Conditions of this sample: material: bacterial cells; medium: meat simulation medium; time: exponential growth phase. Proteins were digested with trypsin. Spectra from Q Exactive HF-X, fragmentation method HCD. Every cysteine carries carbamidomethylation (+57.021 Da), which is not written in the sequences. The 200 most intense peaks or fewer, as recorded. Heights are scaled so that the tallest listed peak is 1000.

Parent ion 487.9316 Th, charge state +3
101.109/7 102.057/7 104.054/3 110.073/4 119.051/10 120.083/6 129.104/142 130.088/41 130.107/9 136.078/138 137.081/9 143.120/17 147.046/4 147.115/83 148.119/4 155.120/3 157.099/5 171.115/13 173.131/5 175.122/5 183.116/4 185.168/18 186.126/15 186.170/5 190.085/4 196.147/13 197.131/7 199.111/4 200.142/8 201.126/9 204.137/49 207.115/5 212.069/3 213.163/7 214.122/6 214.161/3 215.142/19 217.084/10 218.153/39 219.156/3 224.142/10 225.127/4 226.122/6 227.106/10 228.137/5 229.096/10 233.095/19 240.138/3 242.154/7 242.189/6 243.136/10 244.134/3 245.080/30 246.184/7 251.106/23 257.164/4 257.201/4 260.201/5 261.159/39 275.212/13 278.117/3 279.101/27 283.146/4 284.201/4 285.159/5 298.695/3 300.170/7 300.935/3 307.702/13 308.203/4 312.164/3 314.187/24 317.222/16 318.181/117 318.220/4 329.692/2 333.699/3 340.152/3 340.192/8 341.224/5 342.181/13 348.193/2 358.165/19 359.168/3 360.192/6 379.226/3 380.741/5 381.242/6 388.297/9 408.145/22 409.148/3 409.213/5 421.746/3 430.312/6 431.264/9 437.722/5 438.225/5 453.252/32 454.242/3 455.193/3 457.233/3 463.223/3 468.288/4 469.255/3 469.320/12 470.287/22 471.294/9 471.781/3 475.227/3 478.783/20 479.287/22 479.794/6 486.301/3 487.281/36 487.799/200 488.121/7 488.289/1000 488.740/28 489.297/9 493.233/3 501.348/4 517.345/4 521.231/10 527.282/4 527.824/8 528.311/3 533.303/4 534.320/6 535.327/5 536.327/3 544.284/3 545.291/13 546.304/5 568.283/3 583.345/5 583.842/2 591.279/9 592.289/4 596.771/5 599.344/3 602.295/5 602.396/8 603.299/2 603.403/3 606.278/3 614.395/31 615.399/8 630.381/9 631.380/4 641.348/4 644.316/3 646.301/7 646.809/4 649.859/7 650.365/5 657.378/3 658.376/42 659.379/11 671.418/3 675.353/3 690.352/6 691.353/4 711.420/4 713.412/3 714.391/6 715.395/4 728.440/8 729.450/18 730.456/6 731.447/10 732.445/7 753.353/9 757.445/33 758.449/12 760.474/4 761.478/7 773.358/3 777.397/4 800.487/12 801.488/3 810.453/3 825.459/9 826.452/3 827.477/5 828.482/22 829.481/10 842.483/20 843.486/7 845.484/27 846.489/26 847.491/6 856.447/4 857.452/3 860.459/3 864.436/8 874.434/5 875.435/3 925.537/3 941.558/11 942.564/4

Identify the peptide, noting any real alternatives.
{"YDELVNNPEIKK": "99%"}

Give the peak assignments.
101.109,K immonium
102.057,E immonium
129.104,y1-18
130.088,y1-17
130.107,y1-18 13C
136.078,Y immonium
137.081,Y immonium 13C
147.115,y1
148.119,y1 13C
251.106,a2
257.201,y2-18
275.212,y2
279.101,b2
298.695,y5-18^2+
307.702,y5^2+
308.203,y5^2+ 13C
340.152,internal-DEL-18
340.192,internal-PEI
358.165,internal-DEL
359.168,internal-DEL 13C
388.297,y3
408.145,b3
409.148,b3 13C
421.746,y7^2+
455.193,internal-NNPE
457.233,internal-DELV
468.288,internal-PEIK
493.233,a4
517.345,y4
521.231,b4
527.824,y9^2+
583.345,y10-18^2+
583.842,y10-18^2+ 13C
602.295,b5-18
603.299,b5-18 13C
614.395,y5
615.399,y5 13C
641.348,y11-17^2+
649.859,y11^2+
650.365,y11^2+ 13C
711.420,y6-17
728.440,y6
825.459,y7-17
842.483,y7
843.486,y7 13C
941.558,y8
942.564,y8 13C

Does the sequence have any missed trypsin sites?
1, namely after K11.

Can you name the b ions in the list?
b2, b3 and b4.

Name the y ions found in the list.
y1, y2, y3, y4, y5, y6, y7, y8, y9 and y11.

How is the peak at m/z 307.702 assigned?
The peak at m/z 307.702 comes from y5^2+, that is, the last 5 residues (PEIKK), charge 2+.